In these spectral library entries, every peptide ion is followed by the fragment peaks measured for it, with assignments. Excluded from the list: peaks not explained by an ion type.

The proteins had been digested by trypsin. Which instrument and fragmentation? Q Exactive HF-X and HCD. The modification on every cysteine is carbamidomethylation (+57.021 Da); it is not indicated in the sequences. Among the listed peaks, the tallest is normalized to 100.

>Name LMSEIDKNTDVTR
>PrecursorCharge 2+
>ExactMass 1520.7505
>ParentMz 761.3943
m/z | Rel. Int. | Annotation
175.121 | 27.3 | y1
217.086 | 25.6 | SE internal
217.140 | 97.3 | a2
245.136 | 46.7 | b2
276.168 | 9.3 | y2
330.169 | 16.4 | SEI internal
332.169 | 17.0 | b3
348.124 | 9.1 | MSE internal
375.240 | 58.6 | y3
443.199 | 18.7 | b4-H2O
461.213 | 36.6 | b4
531.284 | 15.7 | y9++
586.810 | 9.6 | y10-H2O++
591.313 | 18.0 | y5
595.815 | 21.1 | y10++
615.304 | 11.5 | b11-NH3++
630.320 | 9.1 | y11-H2O++
639.329 | 100.0 | y11++
689.317 | 9.8 | b6
704.854 | 45.8 | y12++
705.358 | 92.9 | y6
752.387 | 28.4 | p-H2O++
752.886 | 41.4 | p-NH3++
833.460 | 44.3 | y7
948.488 | 91.3 | y8
1061.568 | 41.1 | y9
1147.531 | 13.8 | b10
1190.601 | 12.6 | y10
1277.650 | 61.9 | y11
Assignment confidence: near certain

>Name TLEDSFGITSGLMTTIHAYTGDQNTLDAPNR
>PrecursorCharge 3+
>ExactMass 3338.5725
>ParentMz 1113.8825
m/z | Rel. Int. | Annotation
120.083 | 6.3 | imm F
175.121 | 6.0 | y1
187.147 | 100.0 | a2
215.142 | 57.2 | b2
243.138 | 5.1 | LE internal
314.103 | 7.8 | EDS-H2O internal
332.114 | 6.8 | EDS internal
344.186 | 15.7 | b3
358.166 | 8.0 | LED internal
386.220 | 18.9 | y3
457.258 | 68.3 | y4
459.211 | 13.1 | b4
528.240 | 9.9 | b5-H2O
546.252 | 12.5 | b5
572.283 | 8.0 | y5
675.307 | 11.3 | b6-H2O
693.319 | 5.8 | b6
732.329 | 14.0 | b7-H2O
750.341 | 12.1 | b7
786.425 | 5.3 | y7
836.901 | 10.1 | y15++
845.419 | 7.1 | b8-H2O
863.432 | 10.6 | b8
994.488 | 5.6 | y18++
994.992 | 7.8 | y18++ isotope
1028.527 | 11.8 | y9
1060.014 | 6.4 | y19++
1060.513 | 10.5 | y19++ isotope
1188.592 | 15.2 | y22++
1200.572 | 8.6 | y11
1230.605 | 7.5 | y23-NH3++
1239.108 | 44.8 | y23++
1239.610 | 85.8 | y23++ isotope
1295.650 | 10.2 | y24++
1301.627 | 9.2 | y12
1315.654 | 6.1 | y25-NH3++
1324.166 | 27.3 | y25++
1324.665 | 60.2 | y25++ isotope
1397.703 | 9.5 | y26++
1398.201 | 21.8 | y26++ isotope
1441.224 | 5.5 | y27++
1441.719 | 16.8 | y27++ isotope
1464.696 | 11.5 | y13
1498.734 | 6.9 | y28++
1499.232 | 17.0 | y28++ isotope
1535.736 | 11.0 | y14
1563.255 | 4.9 | y29++
1563.755 | 12.5 | y29++ isotope
1672.789 | 11.5 | y15
Assignment confidence: near certain

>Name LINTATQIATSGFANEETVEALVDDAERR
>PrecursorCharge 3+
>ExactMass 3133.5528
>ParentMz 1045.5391
m/z | Rel. Int. | Annotation
199.183 | 29.8 | a2
216.101 | 14.8 | NT internal
227.178 | 15.7 | b2
287.138 | 6.2 | NTA internal
331.224 | 7.0 | y2
341.223 | 13.1 | b3
400.225 | 8.3 | INTA internal
424.261 | 7.8 | b4-H2O
442.272 | 10.9 | b4
495.300 | 11.2 | b5-H2O
513.312 | 9.9 | b5
531.307 | 11.6 | y4
596.351 | 6.8 | b6-H2O
597.326 | 7.5 | b6-NH3
646.336 | 11.8 | y5
724.409 | 7.6 | b7-H2O
725.399 | 9.3 | b7-NH3
838.485 | 6.9 | b8-NH3
855.504 | 7.8 | b8
908.954 | 8.0 | y16++
982.485 | 7.2 | y17++
1010.995 | 30.1 | y18++
1054.511 | 26.1 | y19++
1105.039 | 46.9 | y20++
1140.561 | 100.0 | y21++
1197.104 | 52.1 | y22++
1252.615 | 10.2 | y23-NH3++
1261.132 | 24.4 | y23++
1311.645 | 54.6 | y24++
1347.164 | 18.1 | y25++
1397.707 | 9.2 | y26++
1454.710 | 13.7 | y27++
Assignment confidence: near certain

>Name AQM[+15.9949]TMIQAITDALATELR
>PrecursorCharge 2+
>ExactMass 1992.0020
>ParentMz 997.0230
m/z | Rel. Int. | Annotation
175.121 | 12.7 | y1
183.079 | 6.4 | b2-NH3
200.106 | 37.8 | b2
231.083 | 8.7 | M[+15.9949]T-H2O internal
249.094 | 26.3 | M[+15.9949]T internal
276.106 | 6.0 | QM[+15.9949] internal
283.144 | 4.1 | b3-CH4SO
288.207 | 21.1 | y2
347.143 | 25.3 | b3
362.125 | 5.5 | M[+15.9949]TM-H2O internal
380.137 | 11.9 | M[+15.9949]TM internal
417.252 | 13.6 | y3
430.181 | 21.8 | b4-H2O
448.192 | 29.2 | b4
493.223 | 9.8 | M[+15.9949]TMI internal
515.235 | 3.9 | b5-CH4SO
518.300 | 24.9 | y4
561.222 | 37.0 | b5-H2O
579.235 | 34.1 | b5
589.339 | 38.5 | y5
628.321 | 9.4 | b6-CH4SO
664.324 | 6.3 | a6
674.310 | 18.5 | b6-H2O
692.320 | 23.1 | b6
702.427 | 15.0 | y6
773.463 | 34.5 | y7
802.362 | 5.2 | b7-H2O
803.356 | 6.1 | b7-NH3
820.381 | 8.2 | b7
873.410 | 5.2 | b8-H2O
888.488 | 26.1 | y8
891.417 | 15.3 | b8
989.539 | 84.7 | y9
1004.497 | 4.9 | b9
1102.625 | 61.2 | y10
1173.663 | 81.6 | y11
1283.716 | 8.4 | y12-H2O
1284.703 | 24.1 | y12-NH3
1301.724 | 100.0 | y12
1414.808 | 67.2 | y13
1545.848 | 15.6 | y14
1646.904 | 14.9 | y15
Assignment confidence: near certain